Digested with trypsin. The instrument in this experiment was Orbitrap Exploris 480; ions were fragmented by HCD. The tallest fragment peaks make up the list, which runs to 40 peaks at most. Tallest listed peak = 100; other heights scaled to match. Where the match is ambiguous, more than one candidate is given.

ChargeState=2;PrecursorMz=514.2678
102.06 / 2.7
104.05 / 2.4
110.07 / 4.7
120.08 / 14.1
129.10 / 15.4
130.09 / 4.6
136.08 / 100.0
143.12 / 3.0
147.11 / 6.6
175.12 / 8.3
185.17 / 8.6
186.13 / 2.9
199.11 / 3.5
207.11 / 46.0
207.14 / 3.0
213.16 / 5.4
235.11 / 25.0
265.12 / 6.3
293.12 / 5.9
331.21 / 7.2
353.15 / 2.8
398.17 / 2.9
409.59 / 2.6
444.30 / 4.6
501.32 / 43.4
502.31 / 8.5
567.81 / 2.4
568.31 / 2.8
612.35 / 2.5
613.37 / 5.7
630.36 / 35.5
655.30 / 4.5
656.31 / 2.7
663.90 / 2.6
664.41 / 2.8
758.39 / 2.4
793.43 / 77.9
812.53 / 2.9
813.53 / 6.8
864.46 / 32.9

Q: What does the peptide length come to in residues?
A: 9 residues long.

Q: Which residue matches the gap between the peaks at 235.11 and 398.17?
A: The match is tyrosine (Y): gap 163.06, residue mass 163.06.

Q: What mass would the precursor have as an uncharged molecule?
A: M = (m/z − 1.00728) × 2 = 1026.521 Da.

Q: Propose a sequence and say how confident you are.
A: YAYEGLGVR (confidence 99%)

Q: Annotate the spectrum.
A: y1 (175.12); y3 (331.21); y4 (444.30); y5 (501.32); y6 (630.36); y7 (793.43); y8 (864.46); b2 (235.11); b3 (398.17); y6-H2O (612.35); a2 (207.11); int YE-CO (265.12); int YE (293.12); immonium E (102.06); immonium Y (136.08)

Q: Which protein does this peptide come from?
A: ABC transporter substrate-binding protein (C3Y92_18665, A0A4V0YRA8, Solidesulfovibrio carbinolicus), residues 182 to 190.

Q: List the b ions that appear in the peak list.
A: b2 and b3.